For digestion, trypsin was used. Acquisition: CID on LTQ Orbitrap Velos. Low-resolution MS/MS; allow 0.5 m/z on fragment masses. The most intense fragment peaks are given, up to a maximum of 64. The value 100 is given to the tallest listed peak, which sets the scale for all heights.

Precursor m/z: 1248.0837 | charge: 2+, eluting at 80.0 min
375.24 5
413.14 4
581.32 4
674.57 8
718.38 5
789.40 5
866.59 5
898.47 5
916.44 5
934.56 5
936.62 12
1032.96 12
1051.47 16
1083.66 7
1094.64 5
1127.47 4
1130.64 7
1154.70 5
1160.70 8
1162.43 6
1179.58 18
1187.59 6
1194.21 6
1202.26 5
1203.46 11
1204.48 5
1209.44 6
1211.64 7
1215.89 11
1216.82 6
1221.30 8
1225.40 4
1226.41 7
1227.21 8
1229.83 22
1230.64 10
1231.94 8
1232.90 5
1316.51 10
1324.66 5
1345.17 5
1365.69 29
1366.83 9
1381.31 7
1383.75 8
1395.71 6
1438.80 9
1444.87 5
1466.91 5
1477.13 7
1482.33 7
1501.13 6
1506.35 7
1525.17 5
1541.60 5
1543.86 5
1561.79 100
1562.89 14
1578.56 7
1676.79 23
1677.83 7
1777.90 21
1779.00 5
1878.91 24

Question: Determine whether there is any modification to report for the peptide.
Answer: None.

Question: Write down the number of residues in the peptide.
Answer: Residues: 22.

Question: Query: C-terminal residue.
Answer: That is arginine (R).

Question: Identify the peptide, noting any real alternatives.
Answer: DLTTWTTDPVDAQDFDDALSIR
Confidence: very strong

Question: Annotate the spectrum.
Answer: y3 (375.24), y7 (789.40), y8 (936.62), y9 (1051.47), y10 (1179.58), y12 (1365.69), y14 (1561.79), y15 (1676.79), y16 (1777.90), y17 (1878.91), y18^2+ (1032.96), y19^2+ (1083.66), b6 (718.38), b8 (934.56), b10 (1130.64), b12 (1316.51), y14-18 (1543.86), b4-18 (413.14), b8-18 (916.44), y6 or y12-18^2+ (674.57), y12 M+1 (1366.83), y14 M+1 (1562.89), y15 M+1 (1677.83), y16 M+1 (1779.00)